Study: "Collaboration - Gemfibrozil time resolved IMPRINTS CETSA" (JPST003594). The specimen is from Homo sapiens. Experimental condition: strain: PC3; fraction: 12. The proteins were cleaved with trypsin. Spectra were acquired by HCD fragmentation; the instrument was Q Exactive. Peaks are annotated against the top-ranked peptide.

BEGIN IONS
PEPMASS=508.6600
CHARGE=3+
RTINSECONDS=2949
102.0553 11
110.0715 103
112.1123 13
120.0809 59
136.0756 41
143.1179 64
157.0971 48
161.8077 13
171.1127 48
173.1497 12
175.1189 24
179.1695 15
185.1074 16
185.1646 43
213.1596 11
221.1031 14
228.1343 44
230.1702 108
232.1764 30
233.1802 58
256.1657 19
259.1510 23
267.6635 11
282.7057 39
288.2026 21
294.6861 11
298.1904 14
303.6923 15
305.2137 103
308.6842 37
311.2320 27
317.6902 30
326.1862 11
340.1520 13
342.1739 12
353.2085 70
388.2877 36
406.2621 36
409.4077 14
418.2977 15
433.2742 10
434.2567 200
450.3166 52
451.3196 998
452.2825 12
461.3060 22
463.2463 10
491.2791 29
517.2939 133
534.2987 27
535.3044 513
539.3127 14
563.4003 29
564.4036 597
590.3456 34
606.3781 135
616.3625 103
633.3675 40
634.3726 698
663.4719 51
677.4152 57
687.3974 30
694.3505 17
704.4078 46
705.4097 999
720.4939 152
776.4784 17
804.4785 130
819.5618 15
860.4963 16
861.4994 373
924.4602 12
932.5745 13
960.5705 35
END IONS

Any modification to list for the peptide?
Modified: yes (a TMTpro tag on the N-terminus and a TMTpro tag on K9).

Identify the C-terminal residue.
It is lysine (K).

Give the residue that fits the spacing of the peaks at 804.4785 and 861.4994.
They sit 57.0209 apart, and that matches glycine (G) (residue mass 57.0215).

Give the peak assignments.
y(1) 451.3196
y(2) 564.4036
y(2)(2+) 282.7057
y(3) 663.4719
y(4) 720.4939
b(1) 434.2567
b(3) 634.3726
b(5) 804.4785
b(6) 861.4994
b(7) 960.5705
b(3)-18 616.3625
a(1) 406.2621
a(3) 606.3781
a(5) 776.4784
a(7) 932.5745
int. LG-28 143.1179
int. GV 157.0971
int. LG 171.1127
int. VL-28 185.1646
int. VL 213.1596
int. LGG 228.1343
imm(E) 102.0553
cleaved tag 305.2137

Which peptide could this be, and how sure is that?
[TMTpro]-ESILGGVLK[TMTpro] (confidence 0.99)